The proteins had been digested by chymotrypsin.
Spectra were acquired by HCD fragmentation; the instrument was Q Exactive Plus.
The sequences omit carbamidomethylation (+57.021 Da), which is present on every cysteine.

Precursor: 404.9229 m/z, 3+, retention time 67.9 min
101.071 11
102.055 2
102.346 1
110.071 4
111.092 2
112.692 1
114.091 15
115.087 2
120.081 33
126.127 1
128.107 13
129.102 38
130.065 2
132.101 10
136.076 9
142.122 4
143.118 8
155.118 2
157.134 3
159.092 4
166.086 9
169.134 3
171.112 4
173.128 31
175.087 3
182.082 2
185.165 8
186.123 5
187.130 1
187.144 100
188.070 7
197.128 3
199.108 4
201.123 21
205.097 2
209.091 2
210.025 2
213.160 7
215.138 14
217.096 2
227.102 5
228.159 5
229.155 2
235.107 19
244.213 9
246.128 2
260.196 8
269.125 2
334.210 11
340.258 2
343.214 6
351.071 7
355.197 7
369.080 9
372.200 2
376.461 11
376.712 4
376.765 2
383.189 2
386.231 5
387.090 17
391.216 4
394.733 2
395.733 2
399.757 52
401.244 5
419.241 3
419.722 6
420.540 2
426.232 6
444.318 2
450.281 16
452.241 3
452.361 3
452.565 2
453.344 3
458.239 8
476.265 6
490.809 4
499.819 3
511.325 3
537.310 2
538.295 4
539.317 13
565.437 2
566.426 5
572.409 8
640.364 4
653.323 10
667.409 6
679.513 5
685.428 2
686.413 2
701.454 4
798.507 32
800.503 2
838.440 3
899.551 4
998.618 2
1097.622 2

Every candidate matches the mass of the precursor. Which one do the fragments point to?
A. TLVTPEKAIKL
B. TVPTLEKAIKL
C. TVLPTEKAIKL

It's A: TLVTPEKAIKL.

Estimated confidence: 99%
Explained peaks: 102.055 [Imm-E], 114.091 [y1-H2O], 132.101 [y1], 187.144 [y3++], 197.128 [b2-H2O], 215.138 [b2], 260.196 [y2], 355.197 [internal-PEK], 376.712 [b7-NH3++], 399.757 [y7++], 426.232 [internal-PEKA], 444.318 [y4], 450.281 [y8++], 490.809 [y9-H2O++], 499.819 [y9++], 539.317 [internal-PEKAI], 572.409 [y5], 667.409 [internal-PEKAIK], 701.454 [y6], 798.507 [y7], 899.551 [y8], 998.618 [y9]